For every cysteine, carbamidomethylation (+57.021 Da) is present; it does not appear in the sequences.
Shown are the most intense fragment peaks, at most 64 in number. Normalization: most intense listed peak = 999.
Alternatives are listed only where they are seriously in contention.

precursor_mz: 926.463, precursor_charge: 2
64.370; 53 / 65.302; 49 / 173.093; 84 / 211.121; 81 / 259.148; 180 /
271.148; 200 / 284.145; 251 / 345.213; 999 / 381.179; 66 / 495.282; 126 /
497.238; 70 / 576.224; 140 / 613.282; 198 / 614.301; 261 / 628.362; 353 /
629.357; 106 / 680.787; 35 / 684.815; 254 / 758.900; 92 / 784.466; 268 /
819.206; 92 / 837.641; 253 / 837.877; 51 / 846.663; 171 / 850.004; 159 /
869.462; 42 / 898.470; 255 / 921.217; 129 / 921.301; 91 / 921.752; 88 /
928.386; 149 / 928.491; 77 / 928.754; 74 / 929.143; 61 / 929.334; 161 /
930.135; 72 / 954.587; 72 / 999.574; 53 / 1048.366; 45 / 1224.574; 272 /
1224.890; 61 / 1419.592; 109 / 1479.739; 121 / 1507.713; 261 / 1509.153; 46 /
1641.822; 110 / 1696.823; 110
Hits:
1. RNPEPWETVDPSVPTK (0.90)
PTMs: none
Formula: C82H126N22O27
Theoretical neutral mass: 1850.9163 Da
Neutral mass: 1850.911 Da
Peaks accounted for: {"y3": 345.213, "y6": 628.362, "b10": 1224.574, "b13": 1507.713, "b2": 271.148, "b4": 497.238}

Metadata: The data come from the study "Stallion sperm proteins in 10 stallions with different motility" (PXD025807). This sample is of Equus caballus origin. Proteolytic enzyme: trypsin. Fragmentation was done with CID.